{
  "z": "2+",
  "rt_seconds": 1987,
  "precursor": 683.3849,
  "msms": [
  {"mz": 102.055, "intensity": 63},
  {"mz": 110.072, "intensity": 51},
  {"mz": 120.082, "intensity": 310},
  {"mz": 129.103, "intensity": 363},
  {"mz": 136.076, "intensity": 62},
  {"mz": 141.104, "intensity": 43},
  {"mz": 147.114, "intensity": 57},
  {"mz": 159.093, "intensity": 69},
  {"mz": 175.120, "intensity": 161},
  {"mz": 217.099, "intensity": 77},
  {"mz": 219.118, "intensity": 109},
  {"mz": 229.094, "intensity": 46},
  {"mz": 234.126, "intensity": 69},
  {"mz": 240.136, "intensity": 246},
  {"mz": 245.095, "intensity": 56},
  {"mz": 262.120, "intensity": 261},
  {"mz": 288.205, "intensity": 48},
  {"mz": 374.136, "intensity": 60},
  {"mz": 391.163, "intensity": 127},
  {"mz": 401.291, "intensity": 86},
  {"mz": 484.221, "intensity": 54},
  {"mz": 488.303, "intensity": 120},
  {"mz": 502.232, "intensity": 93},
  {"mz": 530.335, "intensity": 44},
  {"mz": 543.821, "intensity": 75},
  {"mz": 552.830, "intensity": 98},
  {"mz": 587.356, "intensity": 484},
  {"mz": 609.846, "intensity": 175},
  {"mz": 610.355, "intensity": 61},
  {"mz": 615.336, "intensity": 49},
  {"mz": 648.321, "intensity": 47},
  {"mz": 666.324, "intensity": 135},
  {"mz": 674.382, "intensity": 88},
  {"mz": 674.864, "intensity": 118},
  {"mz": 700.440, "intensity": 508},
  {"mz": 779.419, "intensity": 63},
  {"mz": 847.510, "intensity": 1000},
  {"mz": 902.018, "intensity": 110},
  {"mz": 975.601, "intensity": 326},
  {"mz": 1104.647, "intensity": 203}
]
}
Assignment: FNEKFLGELLR
ID confidence: high
Alternatives: none close
Modified residues: none; Calculated monoisotopic mass: 1364.7452 Da; Mass error: +7.3 ppm; Share of listed intensity explained: 78%; Backbone bonds with an ion: 10 of 10; Species: Acididesulfobacillus acetoxydans; Order not fixed by the main ion series: none
Ion assignments: 102.055 imm. E | 120.082 imm. F | 175.120 y1 | 234.126 a2 | 245.095 b2-NH3 | 262.120 b2 | 288.205 y2 | 374.136 b3-NH3 | 391.163 b3 | 401.291 y3 | 488.303 y8²⁺ | 502.232 b4-NH3 | 530.335 y4 | 543.821 y9-H2O²⁺ | 552.830 y9²⁺ | 587.356 y5 | 609.846 y10²⁺ | 648.321 b5-H2O | 666.324 b5 | 674.382 precursor-H2O²⁺ | 674.864 precursor-NH3²⁺ | 700.440 y6 | 779.419 b6 | 847.510 y7 | 975.601 y8 | 1104.647 y9

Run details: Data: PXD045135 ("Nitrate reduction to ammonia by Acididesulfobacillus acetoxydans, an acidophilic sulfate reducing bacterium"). The sample was sourced from Acididesulfobacillus acetoxydans. Sample details: strain: DSM 29876; material: cells; medium: anoxic basal medium with glycerol and yeast extract; time: mid-exponential phase; treatment: nitrate as electron acceptor (20 mM nitrate). Protein cleavage by trypsin. Spectra were acquired by HCD fragmentation; the instrument was Orbitrap Exploris 480.